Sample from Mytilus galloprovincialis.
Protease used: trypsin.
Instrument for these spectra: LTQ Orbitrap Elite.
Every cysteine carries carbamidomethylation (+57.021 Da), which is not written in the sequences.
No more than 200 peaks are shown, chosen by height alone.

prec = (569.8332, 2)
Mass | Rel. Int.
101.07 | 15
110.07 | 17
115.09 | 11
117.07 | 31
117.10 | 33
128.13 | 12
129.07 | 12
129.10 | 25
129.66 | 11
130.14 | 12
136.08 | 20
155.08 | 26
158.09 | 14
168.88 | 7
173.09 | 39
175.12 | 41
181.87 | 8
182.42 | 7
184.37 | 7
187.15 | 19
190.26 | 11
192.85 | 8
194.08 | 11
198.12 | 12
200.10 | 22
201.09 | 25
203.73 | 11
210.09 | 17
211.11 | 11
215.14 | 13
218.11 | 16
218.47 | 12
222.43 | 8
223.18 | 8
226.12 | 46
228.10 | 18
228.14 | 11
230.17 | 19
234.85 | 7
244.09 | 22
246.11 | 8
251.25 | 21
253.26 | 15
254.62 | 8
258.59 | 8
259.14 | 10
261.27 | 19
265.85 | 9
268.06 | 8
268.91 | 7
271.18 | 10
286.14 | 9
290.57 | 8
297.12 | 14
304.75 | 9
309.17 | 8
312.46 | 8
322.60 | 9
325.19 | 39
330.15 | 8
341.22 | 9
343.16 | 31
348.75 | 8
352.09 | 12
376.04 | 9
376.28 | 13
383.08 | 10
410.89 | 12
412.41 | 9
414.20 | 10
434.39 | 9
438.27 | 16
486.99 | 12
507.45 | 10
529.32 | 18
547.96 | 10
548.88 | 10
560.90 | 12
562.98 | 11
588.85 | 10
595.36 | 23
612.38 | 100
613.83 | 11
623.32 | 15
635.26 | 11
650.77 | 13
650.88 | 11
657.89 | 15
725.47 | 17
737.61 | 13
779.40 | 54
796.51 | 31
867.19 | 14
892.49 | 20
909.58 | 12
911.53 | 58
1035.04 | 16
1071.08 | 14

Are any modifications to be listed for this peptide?
Negative.

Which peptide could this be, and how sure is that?
VQDAIPQVIR [0.99]

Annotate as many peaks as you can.
101.07 -> Imm-Q | 158.09 -> y(1)-NH3 | 175.12 -> y(1) | 211.11 -> b(2)-NH3 | 228.14 -> b(2) | 271.18 -> y(2)-NH3 | 325.19 -> internal PQV | 341.22 -> internal QVI | 343.16 -> b(3) | 414.20 -> b(4) | 438.27 -> internal IPQV | 595.36 -> y(5)-NH3 | 612.38 -> y(5) | 725.47 -> y(6) | 796.51 -> y(7) | 911.53 -> y(8)

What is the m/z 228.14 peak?
m/z 228.14 is b(2): the first 2 residues (VQ), charge 1+.